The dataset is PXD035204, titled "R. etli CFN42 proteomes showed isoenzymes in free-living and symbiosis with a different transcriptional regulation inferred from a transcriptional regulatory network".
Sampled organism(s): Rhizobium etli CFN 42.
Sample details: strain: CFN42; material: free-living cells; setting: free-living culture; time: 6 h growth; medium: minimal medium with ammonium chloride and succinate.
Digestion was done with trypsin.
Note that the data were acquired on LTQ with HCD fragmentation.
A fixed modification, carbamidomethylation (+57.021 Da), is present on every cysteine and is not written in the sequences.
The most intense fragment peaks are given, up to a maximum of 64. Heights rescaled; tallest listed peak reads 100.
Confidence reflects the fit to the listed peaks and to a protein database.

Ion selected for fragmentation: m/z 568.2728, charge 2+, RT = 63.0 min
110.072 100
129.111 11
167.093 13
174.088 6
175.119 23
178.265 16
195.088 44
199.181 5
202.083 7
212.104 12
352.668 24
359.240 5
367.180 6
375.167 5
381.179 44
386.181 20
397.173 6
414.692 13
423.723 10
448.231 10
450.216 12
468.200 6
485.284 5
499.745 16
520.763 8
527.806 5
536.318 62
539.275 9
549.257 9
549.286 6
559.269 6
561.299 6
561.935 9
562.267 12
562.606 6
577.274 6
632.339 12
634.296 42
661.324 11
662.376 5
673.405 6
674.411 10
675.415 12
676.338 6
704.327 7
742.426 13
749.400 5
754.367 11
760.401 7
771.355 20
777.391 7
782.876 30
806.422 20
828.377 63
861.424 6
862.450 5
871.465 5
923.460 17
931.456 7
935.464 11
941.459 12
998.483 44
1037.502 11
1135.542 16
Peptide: HGIGHGEWSR
Confidence: almost certain, 99%
Mods: none; Elemental formula: C49H70N18O14; Explained intensity: 45%; Backbone bonds with an ion: 8 of 9; Neutral mass: 1134.531 Da; Cleavage: one end was not made by the enzyme; Order taken from the database: W8-S9
Fragment matches: 110.072 imm(H), 828.377 y7, 195.088 b2, 998.483 y9, 634.296 y5, 175.119 y1, 386.181 y6(2+), 771.355 y6, 499.745 y9(2+), 1135.542 parent, 414.692 y7(2+), 167.093 a2, 941.459 y8, 448.231 y3, 577.274 y4